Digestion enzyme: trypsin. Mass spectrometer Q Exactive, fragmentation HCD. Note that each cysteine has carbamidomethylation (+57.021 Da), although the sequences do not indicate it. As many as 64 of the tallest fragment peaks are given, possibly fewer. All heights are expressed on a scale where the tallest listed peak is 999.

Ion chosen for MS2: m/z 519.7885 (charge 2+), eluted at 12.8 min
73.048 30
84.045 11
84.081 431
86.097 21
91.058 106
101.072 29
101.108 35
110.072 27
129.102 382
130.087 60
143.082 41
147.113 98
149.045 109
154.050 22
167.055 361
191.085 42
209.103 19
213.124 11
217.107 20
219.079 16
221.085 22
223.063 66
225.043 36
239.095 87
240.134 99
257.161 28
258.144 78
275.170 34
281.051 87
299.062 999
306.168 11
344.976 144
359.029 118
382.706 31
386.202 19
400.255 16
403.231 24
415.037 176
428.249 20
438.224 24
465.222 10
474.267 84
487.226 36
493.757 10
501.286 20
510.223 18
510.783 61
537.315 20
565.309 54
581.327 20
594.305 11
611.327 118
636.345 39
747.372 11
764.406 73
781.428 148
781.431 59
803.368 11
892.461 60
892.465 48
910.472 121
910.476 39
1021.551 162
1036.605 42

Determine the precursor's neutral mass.
Evaluating 2 × (m/z − 1.00728) gives 1037.562 Da.

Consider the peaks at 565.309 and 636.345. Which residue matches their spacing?
The interval measures 71.036 and matches alanine (A), residue mass 71.037.

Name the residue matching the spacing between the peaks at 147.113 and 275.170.
The gap is 128.057, which matches glutamine (Q), residue mass 128.059.

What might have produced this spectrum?
KEGIHAQQK
Match probability: 0.99

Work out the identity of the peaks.
| m/z | ion |
|---|---|
| 84.045 | immonium E-H2O |
| 84.081 | immonium K-NH3 |
| 86.097 | immonium L/I |
| 101.072 | immonium Q |
| 101.108 | a1 |
| 110.072 | immonium H |
| 129.102 | y1-H2O |
| 130.087 | y1-NH3 |
| 147.113 | y1 |
| 240.134 | b2-H2O |
| 257.161 | y2-H2O |
| 258.144 | b2 |
| 275.170 | y2 |
| 306.168 | y5 2+ |
| 382.706 | b7 2+ |
| 386.202 | y3-NH3 |
| 400.255 | a4 |
| 403.231 | y3 |
| 428.249 | b4 |
| 438.224 | b8-NH3 2+ |
| 465.222 | HAQQ internal |
| 474.267 | y4 |
| 510.783 | p-H2O 2+ |
| 537.315 | a5 |
| 565.309 | b5 |
| 594.305 | y5-NH3 |
| 611.327 | y5 |
| 636.345 | b6 |
| 747.372 | b7-NH3 |
| 764.406 | b7 |
| 781.431 | y7 |
| 892.465 | b8 |
| 910.472 | y8 |

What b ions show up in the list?
b2, b4, b5, b6, b7 and b8.

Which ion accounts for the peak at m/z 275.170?
The peak at m/z 275.170 comes from y2, that is, the last 2 residues (QK), charge 1+.

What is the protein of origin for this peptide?
Alpha-S1-casein (CSN1S1, P02662, Bos taurus), residues 139 to 147.

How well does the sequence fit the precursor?
The m/z should be 519.7882 in theory, so the error is +0.6 ppm.